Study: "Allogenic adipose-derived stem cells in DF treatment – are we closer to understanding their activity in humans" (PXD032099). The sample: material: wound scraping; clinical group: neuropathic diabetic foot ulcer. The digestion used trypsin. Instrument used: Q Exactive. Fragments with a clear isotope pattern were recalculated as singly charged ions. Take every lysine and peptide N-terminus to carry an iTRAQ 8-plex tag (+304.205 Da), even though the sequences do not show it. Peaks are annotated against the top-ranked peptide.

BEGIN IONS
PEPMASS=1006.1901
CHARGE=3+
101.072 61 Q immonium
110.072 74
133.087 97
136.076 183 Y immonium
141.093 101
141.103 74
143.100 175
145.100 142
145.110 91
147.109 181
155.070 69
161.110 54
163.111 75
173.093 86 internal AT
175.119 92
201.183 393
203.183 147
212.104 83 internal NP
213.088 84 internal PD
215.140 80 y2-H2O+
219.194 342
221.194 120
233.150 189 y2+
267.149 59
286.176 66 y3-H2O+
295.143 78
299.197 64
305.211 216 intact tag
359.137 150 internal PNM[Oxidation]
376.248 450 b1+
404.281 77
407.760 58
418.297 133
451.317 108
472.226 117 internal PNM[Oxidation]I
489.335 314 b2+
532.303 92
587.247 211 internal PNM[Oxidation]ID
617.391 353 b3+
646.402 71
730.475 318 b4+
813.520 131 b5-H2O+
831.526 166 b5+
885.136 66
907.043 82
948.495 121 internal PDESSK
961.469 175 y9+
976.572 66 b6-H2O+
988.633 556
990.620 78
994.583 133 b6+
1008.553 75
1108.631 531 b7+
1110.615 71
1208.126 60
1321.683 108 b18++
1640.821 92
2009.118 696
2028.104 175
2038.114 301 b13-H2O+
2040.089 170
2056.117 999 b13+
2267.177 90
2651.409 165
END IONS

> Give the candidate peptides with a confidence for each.
AIQLTYNPDESSKPNM[Oxidation]IDAATL [85%] or AIQLTYNPDESSKP[Oxidation]NMIDAATL [10%]

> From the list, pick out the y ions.
y2 and y9.